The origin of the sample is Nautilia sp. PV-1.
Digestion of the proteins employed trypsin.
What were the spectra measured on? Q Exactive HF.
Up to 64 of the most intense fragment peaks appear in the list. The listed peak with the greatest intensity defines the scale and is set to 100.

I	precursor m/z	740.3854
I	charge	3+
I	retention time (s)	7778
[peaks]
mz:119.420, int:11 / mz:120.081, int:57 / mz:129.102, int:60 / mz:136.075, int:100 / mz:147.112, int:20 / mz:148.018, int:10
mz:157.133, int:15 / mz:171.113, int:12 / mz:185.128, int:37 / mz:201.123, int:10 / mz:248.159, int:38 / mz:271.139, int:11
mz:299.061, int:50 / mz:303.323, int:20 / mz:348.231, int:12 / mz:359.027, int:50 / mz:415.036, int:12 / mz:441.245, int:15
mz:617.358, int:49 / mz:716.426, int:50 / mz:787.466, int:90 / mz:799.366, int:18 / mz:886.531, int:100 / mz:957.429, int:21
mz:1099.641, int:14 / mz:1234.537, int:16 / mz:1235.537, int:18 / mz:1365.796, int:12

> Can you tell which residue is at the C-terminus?
Lysine, symbol K.

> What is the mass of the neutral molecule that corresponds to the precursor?
2218.134 Da, which is the difference m/z − 1.00728 multiplied by 3.

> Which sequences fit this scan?
ALEC[Carbamidomethyl]DPISAYGGVVAVNGVVTK
Confidence: 0.99

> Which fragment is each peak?
ion	m/z
y1-H2O	129.102
immonium Y	136.075
y1	147.112
a2	157.133
internal VA	171.113
b2	185.128
internal IS	201.123
y2	248.159
internal VNG	271.139
y6	617.358
y7	716.426
y8	787.466
b7	799.366
y9	886.531
b9	957.429
y12	1099.641
b12	1234.537
b12 isotope	1235.537

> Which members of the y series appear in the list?
y1, y2, y6, y7, y8, y9 and y12.